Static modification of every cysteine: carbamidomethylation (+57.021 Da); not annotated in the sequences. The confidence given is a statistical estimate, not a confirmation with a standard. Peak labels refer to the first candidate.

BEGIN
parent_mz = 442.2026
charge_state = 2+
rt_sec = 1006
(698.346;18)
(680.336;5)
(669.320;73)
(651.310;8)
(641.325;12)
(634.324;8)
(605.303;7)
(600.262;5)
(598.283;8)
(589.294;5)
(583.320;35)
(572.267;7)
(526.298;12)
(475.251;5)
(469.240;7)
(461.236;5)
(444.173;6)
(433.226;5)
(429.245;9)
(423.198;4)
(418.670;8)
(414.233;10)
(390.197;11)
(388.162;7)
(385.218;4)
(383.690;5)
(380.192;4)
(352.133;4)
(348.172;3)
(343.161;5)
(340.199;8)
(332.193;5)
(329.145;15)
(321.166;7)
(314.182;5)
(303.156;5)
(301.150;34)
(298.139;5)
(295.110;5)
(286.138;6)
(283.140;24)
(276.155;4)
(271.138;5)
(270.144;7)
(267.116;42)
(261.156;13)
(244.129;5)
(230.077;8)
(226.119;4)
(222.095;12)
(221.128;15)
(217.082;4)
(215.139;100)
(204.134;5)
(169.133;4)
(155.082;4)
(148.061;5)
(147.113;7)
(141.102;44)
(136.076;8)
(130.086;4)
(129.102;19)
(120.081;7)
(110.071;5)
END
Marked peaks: Imm-Y 136.076, y1 148.061, a2 267.116, b2 295.110, b3 352.133, y2 390.197, y3 461.236, y5-17 572.267, y5 589.294
Best hit: MYGAAK[GG]E - 0.90
Modified residues: a diglycine remnant of ubiquitin on K6; Formula: C37H58N10O13S; Calculated monoisotopic mass: 882.3906 Da; Bond coverage: 5 of 6; Species: Phaffia rhodozyma; Measured neutral mass: 882.391 Da; Stretches of unproven order: M1-Y2

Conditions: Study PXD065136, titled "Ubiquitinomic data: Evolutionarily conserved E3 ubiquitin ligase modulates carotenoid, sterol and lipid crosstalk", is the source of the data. Sample origin: Phaffia rhodozyma. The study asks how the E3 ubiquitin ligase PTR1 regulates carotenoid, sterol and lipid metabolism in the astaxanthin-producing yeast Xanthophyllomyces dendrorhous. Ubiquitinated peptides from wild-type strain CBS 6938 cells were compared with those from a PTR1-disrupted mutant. enzyme=trypsin. Instrument and fragmentation method: Q Exactive HF-X, HCD.